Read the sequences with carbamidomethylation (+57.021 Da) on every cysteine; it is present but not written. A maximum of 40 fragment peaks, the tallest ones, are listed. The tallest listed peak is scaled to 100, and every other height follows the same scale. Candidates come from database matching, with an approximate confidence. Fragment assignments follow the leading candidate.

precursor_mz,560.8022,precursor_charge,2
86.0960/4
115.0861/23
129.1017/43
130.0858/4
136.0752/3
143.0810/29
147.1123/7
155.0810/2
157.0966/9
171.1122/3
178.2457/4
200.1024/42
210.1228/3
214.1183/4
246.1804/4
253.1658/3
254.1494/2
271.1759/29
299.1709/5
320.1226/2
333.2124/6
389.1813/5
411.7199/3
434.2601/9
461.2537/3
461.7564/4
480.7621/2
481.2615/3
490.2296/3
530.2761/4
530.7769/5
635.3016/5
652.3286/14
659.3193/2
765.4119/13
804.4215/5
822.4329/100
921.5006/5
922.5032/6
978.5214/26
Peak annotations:
m/z 147.1123: y1 +K
m/z 246.1804: y2 +V
m/z 333.2124: y3 +S
m/z 434.2601: y4 +T
m/z 652.3286: y5 +W[Dioxidation]
m/z 765.4119: y6 +L
m/z 822.4329: y7 +G
m/z 411.7199: y7 2+
m/z 921.5006: y8 +V
m/z 461.2537: y8 2+
m/z 978.5214: y9 +G
m/z 143.0810: b2 +AA
m/z 200.1024: b3 +G
m/z 299.1709: b4 +V
m/z 129.1017: y1-H2O
m/z 130.0858: y1-NH3
m/z 635.3016: y5-NH3
m/z 804.4215: y7-H2O
m/z 480.7621: y9-H2O 2+
m/z 115.0861: a2
m/z 271.1759: a4
m/z 157.0966: internal GV
m/z 171.1122: internal GL
m/z 214.1183: internal GVG
m/z 320.1226: internal W[Dioxidation]T
m/z 389.1813: internal GLW[Dioxidation]
m/z 490.2296: internal GLW[Dioxidation]T
m/z 86.0960: imm(L/I)
Ranked matches: {"AAGVGLW[Dioxidation]TSVK": "highly likely, 90%"}
Modified residues: dioxidation on W7
Elemental formula: C50H81N13O16
Monoisotopic mass: 1119.5924 Da
Precursor error: -2.3 ppm
Matched intensity: 91%
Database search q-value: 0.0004
Order taken from the database: none

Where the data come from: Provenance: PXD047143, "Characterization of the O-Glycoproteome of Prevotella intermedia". Species sampled: Prevotella intermedia ATCC 25611 = DSM 20706. Digestion of the proteins employed trypsin. Instrument | Orbitrap Fusion Lumos.